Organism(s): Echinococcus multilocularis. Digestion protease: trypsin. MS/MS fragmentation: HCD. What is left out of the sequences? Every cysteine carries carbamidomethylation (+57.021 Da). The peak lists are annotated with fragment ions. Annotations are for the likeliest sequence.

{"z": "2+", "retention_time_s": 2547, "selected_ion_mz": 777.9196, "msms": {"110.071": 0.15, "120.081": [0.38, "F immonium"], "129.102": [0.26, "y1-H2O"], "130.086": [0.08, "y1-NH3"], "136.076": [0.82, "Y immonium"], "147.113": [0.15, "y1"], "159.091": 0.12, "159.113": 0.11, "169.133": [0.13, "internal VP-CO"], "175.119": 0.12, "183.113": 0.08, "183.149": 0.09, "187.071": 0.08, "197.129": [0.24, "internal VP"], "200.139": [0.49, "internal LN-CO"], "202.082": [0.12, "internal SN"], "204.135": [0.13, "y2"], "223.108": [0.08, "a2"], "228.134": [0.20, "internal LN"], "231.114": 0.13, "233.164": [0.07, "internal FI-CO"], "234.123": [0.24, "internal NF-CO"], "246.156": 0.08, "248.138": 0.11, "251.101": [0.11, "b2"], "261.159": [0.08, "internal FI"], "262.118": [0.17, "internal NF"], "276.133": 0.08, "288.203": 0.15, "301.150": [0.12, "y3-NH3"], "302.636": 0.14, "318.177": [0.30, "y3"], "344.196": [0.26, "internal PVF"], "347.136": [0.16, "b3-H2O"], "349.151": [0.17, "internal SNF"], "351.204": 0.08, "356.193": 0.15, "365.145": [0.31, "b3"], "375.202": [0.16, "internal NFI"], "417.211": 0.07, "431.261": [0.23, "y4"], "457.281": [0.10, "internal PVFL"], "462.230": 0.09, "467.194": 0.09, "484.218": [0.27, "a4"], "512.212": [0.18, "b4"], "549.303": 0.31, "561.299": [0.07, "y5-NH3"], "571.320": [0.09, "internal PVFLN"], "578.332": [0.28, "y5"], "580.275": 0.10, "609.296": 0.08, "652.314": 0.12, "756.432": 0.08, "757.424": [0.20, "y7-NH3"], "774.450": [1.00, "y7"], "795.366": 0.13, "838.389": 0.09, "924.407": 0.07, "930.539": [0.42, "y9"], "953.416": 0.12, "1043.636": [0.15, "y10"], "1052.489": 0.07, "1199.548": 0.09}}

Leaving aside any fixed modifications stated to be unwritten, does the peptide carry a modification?
The answer is no.

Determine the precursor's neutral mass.
The m/z less the proton mass (1.00728), all multiplied by 2, is 1553.825 Da.

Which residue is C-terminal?
Lysine, symbol K.

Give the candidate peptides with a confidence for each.
YSNFIGVPVFLNGK (prob. 99%)

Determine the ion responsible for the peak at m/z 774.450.
The peak at m/z 774.450 is the ion y7, which here means the last 7 residues (PVFLNGK), charge 1+.